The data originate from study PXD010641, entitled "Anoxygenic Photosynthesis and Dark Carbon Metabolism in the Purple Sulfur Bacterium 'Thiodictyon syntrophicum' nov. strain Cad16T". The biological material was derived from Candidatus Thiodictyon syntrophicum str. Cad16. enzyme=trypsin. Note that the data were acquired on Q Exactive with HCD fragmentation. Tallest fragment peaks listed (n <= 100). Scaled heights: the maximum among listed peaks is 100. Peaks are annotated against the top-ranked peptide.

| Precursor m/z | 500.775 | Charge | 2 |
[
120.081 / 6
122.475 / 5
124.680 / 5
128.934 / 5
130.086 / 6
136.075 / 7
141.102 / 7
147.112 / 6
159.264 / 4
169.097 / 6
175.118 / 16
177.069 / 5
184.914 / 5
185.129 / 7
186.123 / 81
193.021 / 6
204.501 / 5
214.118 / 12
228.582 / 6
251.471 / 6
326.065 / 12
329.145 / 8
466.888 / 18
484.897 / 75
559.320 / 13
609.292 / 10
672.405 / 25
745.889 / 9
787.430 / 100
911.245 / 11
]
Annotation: 175.12: y1 +R | 559.32: y5 | 672.41: y6 +L | 787.43: y7 +D | 214.12: b2 +NV | 329.15: b3 +D | 186.12: a2 | 185.13: internal LA
Likeliest peptide: NVDLAALER
How sure: 99%
Modifications: none; Calculated mass: 999.5349 Da; Cleavages seen: 4 of 8; Organism: Candidatus Thiodictyon; Observed mass: 999.535 Da; Residues the ladder does not order: N1-V2, A5-E8